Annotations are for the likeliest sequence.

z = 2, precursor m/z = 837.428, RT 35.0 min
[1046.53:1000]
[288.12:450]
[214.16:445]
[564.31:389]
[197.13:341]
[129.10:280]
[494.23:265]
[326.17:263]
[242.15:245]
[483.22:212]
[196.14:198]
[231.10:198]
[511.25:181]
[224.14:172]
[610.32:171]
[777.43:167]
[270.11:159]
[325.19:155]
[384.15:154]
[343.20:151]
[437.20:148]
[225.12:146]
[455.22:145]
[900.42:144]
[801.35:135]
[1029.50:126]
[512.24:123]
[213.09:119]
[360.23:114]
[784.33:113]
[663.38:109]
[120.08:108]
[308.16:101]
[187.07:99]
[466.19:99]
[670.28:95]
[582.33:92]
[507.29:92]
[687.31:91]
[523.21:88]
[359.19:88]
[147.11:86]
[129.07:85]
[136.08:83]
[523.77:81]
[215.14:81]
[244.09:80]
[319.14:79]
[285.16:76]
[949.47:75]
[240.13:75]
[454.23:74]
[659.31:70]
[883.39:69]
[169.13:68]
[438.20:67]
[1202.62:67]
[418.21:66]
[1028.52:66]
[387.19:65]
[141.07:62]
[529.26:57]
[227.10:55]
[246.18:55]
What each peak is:
147.11	y1
246.18	y2
360.23	y3
507.29	y4
564.31	y5
663.38	y6
777.43	y7
949.47	y9
1046.53	y10
523.77	y10(2+)
1202.62	y12
242.15	b2
343.20	b3
529.26	b5
129.10	y1-H2O
1028.52	y10-H2O
1029.50	y10-NH3
224.14	b2-H2O
225.12	b2-NH3
325.19	b3-H2O
326.17	b3-NH3
454.23	b4-H2O
511.25	b5-H2O
512.24	b5-NH3
610.32	b6-H2O
214.16	a2
169.13	VP-CO internal
187.07	EG internal
197.13	VP internal
213.09	TE-H2O internal
215.14	LT internal
231.10	TE internal
270.11	PGD internal
288.12	TEG internal
319.14	GFN internal
384.15	PGDN internal
387.19	TEGV internal
418.21	NVGF internal
483.22	PGDNV internal
120.08	F immonium
Best candidate: QLTEGVPGDNVGFNVK
Match probability: 0.99
Chemical formula: C73H116N20O25
Calculated mass: 1672.8420 Da
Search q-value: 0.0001
Observed mass: 1672.841 Da
Peptide ends: one end was not made by the enzyme

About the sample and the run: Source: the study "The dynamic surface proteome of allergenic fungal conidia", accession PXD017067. Sample details: organism: Alternaria alternata; material: resting conidia. The peptides come from proteins digested with trypsin. Instrument of acquisition: Q Exactive.